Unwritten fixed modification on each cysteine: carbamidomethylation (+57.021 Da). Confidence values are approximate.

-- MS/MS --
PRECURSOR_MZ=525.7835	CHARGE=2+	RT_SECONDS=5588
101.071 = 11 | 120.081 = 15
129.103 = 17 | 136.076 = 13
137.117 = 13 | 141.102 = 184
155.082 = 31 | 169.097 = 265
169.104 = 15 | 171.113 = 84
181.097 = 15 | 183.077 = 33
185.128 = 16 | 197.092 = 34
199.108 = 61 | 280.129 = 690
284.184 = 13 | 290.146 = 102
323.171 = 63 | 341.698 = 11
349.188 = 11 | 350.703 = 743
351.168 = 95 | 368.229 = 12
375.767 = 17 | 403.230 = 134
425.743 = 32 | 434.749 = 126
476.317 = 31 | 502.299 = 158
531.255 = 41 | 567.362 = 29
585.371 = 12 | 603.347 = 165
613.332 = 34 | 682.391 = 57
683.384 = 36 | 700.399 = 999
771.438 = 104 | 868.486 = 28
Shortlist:
1) [Gln->pyro-Glu]-QAPAPTVIRD (prob. 99%)
PTMs: cyclisation to pyroglutamate on the N-terminus; Matched intensity: 94%; Cleavages seen: 7 of 9; Source protein: Chromatin assembly factor 1 subunit B (CHAF1B, Q13112); Residues: 439-448; Protein's organism: Homo sapiens; Neutral mass: 1049.552 Da
Peak identities: 290.146 [y2] | 403.230 [y3] | 502.299 [y4] | 603.347 [y5] | 700.399 [y6] | 350.703 [y6++] | 771.438 [y7] | 868.486 [y8] | 434.749 [y8++] | 183.077 [b2] | 280.129 [b3] | 351.168 [b4] | 682.391 [y6-H2O] | 341.698 [y6-H2O++] | 425.743 [y8-H2O++] | 531.255 [b6-H2O] | 155.082 [a2] | 323.171 [a4] | 141.102 [AP-CO internal] | 169.097 [AP internal] | 171.113 [PT-CO internal] | 181.097 [PT-H2O internal] | 199.108 [PT internal] | 567.362 [PTVIR internal] | 101.071 [imm Q]

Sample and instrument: This sample is of Homo sapiens origin. Experimental condition: material: cells; strain: 143B.TK- and its rho0 derivative (mixed); method: SILAC labelling, Q Exactive; silac mix: rho0 cells versus parental 143B.TK- cells. The spectra were recorded with HCD fragmentation.